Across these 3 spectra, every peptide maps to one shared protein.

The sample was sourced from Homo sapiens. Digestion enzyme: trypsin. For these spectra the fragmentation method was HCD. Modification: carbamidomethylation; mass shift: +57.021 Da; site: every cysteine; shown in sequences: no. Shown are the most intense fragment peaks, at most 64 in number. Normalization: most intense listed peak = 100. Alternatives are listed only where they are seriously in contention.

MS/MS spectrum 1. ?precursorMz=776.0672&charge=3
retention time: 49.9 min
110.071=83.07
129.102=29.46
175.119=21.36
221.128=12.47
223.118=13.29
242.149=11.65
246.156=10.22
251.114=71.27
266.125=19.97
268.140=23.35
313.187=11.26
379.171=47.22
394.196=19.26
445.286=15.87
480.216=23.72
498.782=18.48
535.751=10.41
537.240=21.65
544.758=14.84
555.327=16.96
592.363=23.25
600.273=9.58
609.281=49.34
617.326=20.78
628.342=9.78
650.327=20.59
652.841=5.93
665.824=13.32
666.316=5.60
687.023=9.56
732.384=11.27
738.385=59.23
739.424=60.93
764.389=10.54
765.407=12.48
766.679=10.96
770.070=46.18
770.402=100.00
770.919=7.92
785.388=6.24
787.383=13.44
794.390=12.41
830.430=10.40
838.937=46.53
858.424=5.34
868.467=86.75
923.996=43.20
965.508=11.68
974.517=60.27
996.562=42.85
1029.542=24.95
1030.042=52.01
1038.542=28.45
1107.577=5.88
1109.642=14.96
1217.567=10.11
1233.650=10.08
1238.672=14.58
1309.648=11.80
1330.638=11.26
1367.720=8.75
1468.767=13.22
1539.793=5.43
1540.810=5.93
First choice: (ac)-AHQTGIHATEELKEFFAKAR, very high
Peak labels:
y13^2: 770.402
y7: 868.467
imm(H): 110.071
b2: 251.114
y6: 739.424
y17^2: 974.517
y19^3: 738.385
y18-17^2: 1030.042
b11^2: 609.281
b3: 379.171
y14^2: 838.937
p-18^3: 770.070
y16^2: 923.996
y8: 996.562
y18^2: 1038.542
y18-18^2: 1029.542
b4: 480.216
y5: 592.363
b5: 537.240
y1: 175.119
b6: 650.327
HQ internal: 266.125
b7^2: 394.196
y8^2: 498.782
y9^2: 555.327
y4: 445.286
y9: 1109.642
b10^2: 544.758
y10: 1238.672
b7: 787.383
b12^2: 665.824
a2: 223.118
y12: 1468.767
b14^2: 794.390
y17-18^2: 965.508
b12: 1330.638
b10-18^2: 535.751
y14-17^2: 830.430
y2: 246.156
b11: 1217.567
b11-18^2: 600.273
y11: 1367.720
b14-18^2: 785.388
y13: 1539.793
b8: 858.424

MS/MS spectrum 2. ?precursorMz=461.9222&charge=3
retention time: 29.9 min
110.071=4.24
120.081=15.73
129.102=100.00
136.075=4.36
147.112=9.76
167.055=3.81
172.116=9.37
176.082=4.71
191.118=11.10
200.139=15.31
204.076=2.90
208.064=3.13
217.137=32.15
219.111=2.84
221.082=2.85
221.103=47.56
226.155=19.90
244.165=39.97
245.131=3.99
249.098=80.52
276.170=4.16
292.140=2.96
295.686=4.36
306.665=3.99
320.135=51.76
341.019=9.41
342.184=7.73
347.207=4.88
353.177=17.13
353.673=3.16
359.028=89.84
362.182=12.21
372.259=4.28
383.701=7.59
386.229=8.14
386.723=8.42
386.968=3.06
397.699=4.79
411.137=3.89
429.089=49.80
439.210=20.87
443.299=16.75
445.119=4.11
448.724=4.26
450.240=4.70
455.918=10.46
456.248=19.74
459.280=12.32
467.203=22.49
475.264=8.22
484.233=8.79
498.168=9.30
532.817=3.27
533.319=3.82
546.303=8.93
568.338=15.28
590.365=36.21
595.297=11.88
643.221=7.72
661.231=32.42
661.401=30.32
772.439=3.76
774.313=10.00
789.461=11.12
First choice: (pyro)-QHAFKQAFAKPK, very high
Peak labels:
y1-18: 129.102
b2: 249.098
b3: 320.135
a2: 221.103
y2: 244.165
y5: 590.365
y6: 661.401
b4: 467.203
a4: 439.210
y2-18: 226.155
p-17^3: 456.248
b6-18^2: 353.177
y4: 443.299
imm(F): 120.081
AK internal: 200.139
y10^2: 568.338
y8^2: 459.280
b6^2: 362.182
b5: 595.297
y7: 789.461
AF-28 internal: 191.118
p-18^3: 455.918
y1: 147.112
y7-17^2: 386.723
AFKQ internal: 475.264
AFK internal: 347.207
b7^2: 397.699
y5^2: 295.686
y3: 372.259
imm(H): 110.071
FK internal: 276.170
y9^2+i: 533.319
y7-17: 772.439
y9^2: 532.817
a3: 292.140
AF internal: 219.111

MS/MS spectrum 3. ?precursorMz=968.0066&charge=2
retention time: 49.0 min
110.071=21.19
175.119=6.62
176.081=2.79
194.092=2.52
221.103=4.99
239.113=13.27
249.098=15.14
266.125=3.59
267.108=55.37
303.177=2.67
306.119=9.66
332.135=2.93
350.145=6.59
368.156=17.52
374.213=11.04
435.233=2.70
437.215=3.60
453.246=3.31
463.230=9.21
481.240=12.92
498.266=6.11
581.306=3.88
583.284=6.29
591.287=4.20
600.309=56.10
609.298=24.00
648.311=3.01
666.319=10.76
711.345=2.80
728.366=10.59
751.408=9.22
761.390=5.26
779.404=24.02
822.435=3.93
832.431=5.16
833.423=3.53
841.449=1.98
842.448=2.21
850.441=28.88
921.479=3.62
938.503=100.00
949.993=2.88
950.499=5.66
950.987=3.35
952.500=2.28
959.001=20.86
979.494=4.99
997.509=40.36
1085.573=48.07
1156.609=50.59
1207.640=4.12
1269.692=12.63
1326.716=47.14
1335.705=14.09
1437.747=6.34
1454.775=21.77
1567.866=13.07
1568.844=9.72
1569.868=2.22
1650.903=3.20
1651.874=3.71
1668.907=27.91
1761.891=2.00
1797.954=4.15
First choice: HQ(deam)TLQGLAFPLQPEAQR, very high
Peak labels:
y8: 938.503
y5: 600.309
b2: 267.108
y10: 1156.609
y9: 1085.573
y12: 1326.716
b9: 997.509
b8: 850.441
y15: 1668.907
b7: 779.404
b5: 609.298
y13: 1454.775
imm(H): 110.071
p-18^2: 959.001
b3: 368.156
b2-18: 249.098
b12: 1335.705
a2: 239.113
y14: 1567.866
b4: 481.240
y11: 1269.692
y3: 374.213
b6: 666.319
y6: 728.366
a7: 751.408
b4-18: 463.230
y1: 175.119
b3-18: 350.145
y13-17: 1437.747
y5-17: 583.284
b7-18: 761.390
b8-18: 832.431
b9-18: 979.494
b5-18: 591.287
y16: 1797.954
b11: 1207.640
a5: 581.306
y15-17: 1651.874
y8-17: 921.479
a4: 453.246
y15-18: 1650.903
b6-18: 648.311
y6-17: 711.345
y2: 303.177
y7: 841.449

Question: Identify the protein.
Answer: Twinfilin-2 (TWF2, Q6IBS0).

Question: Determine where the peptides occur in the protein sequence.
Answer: AHQTGIHATEELKEFFAKAR (2-21), HQTLQGLAFPLQPEAQR (172-188), QHAFKQAFAKPK (316-327).

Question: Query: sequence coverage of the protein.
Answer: 14% of the sequence (49 out of 349 residues).